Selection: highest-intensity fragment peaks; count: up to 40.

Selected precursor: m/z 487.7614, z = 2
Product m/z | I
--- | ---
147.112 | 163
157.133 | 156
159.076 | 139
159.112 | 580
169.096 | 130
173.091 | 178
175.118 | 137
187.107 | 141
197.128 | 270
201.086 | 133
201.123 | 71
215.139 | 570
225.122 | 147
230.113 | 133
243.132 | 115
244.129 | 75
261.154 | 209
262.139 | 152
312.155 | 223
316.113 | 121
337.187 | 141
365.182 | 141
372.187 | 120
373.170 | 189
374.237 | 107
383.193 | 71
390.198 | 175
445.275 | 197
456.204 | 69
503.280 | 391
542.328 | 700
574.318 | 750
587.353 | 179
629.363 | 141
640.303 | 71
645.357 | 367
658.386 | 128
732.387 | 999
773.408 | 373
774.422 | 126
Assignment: ELSAALQDK (0.99)
PTMs: none
Theoretical neutral mass: 973.5080 Da
Bonds covered: 7 of 8
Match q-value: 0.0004
From protein: Nuclear mitotic apparatus protein 1 (NUMA1, Q14980)
Species: Homo sapiens
Observed mass: 973.508 Da
Order not fixed by the main ion series: E1-L2
Matched peaks: 732.387 y7, 574.318 y5, 215.139 a2, 503.280 y4, 645.357 y6, 312.155 b3-H2O, 373.170 y3-NH3, 390.198 y3, 147.112 y1, 262.139 y2, 225.122 b2-H2O, 159.076 int(SA), 230.113 int(SAA), 372.187 y3-H2O, 243.132 b2, 244.129 y2-H2O, 201.123 int(LS), 383.193 b4-H2O

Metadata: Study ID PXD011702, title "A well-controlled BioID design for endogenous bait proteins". Sample from Homo sapiens. Sample conditions: strain: HCT116; material: cells; treatment: doxorubicin and biotin; dose: doxorubicin 1 µM; biotin 50 µM; time: 24 h; medium: McCoy's 5A with dialyzed FBS; extract: streptavidin enrichment of biotinylated proteins. The proteins had been digested by trypsin. Instrument | Q Exactive. The software merged each recognised isotope cluster into one peak at charge 1.